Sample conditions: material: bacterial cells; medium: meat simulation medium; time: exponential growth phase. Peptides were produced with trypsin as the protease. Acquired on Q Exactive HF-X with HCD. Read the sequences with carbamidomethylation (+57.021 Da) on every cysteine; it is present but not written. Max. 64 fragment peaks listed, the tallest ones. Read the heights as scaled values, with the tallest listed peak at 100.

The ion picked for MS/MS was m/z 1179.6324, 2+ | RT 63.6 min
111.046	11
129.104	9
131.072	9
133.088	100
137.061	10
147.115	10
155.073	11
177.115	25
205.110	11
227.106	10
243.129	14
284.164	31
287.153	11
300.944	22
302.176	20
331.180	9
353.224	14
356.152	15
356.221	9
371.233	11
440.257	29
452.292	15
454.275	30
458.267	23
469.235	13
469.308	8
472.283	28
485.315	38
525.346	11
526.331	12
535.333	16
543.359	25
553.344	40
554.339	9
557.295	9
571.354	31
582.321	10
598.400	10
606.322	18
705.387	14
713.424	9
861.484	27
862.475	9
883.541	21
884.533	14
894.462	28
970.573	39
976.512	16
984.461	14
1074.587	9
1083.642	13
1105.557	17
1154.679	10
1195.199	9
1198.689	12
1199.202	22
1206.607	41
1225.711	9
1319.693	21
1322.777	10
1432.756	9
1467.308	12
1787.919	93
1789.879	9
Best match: TSLLGVPEELLTEN(deam)GVVSEATAK, probability 98%
PTMs: deamidation on N14
Backbone bonds with an ion: 11 of 22
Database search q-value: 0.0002
Source protein: Putative competence-damage inducible protein (cinA, A0A1D2L7N7)
Neutral mass: 2357.250 Da
Fragment annotation: 129.104 = y1-H2O; 147.115 = y1; 284.164 = b3-H2O; 302.176 = b3; 356.152 = internal PEE; 356.221 = internal ELL; 371.233 = internal SLLG; 454.275 = b5-H2O; 469.235 = internal PEEL; 472.283 = b5; 543.359 = a6; 553.344 = b6-H2O; 571.354 = b6; 582.321 = internal PEELL; 606.322 = y6; 705.387 = y7; 861.484 = y9; 894.462 = y17^2+; 976.512 = y10; 1105.557 = y11; 1206.607 = y12; 1319.693 = y13; 1787.919 = y17